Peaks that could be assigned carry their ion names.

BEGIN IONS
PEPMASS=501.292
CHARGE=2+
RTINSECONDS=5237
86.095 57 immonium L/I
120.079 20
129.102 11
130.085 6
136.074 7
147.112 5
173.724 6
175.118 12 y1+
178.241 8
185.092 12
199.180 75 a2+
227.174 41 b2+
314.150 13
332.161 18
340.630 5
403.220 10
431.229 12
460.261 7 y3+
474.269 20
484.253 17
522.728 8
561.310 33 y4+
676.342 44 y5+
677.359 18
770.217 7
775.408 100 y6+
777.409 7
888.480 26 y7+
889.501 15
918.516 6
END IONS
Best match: ILVDTWVR (confidence 0.99)
Modifications: none
Bond coverage: 6 of 7
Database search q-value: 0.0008
Residues the ladder does not order: W6-V7

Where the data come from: Experimental condition: organism: Saccharomyces cerevisiae. Cleaved with trypsin. Spectra were acquired by HCD fragmentation.